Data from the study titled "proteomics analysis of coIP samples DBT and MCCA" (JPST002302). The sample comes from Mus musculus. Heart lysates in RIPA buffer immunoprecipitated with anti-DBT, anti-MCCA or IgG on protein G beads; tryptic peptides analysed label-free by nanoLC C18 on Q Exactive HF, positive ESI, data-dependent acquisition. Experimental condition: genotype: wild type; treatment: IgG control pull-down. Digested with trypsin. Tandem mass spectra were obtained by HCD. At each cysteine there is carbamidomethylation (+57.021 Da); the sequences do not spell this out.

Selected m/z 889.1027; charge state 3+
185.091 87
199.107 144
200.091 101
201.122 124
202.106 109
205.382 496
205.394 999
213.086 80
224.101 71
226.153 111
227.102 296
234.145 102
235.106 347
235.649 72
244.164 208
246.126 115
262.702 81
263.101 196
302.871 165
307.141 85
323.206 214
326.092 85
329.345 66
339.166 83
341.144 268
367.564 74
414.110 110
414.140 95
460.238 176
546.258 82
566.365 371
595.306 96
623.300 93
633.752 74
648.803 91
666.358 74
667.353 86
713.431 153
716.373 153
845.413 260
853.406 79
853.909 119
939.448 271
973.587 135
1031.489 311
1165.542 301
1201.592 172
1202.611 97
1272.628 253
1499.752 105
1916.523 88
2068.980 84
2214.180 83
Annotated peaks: a2 (185.091), b2 (213.086), b7 (716.373), b8 (845.413), y9 (939.448), b9 (1031.489), y11 (1165.542), b11 (1201.592), b12 (1272.628)
Sequence: Q[Ammonia-loss]TPVHGLEWIGAIDPETGGTAYNQK [0.35]
Measured neutral mass: 2664.286 Da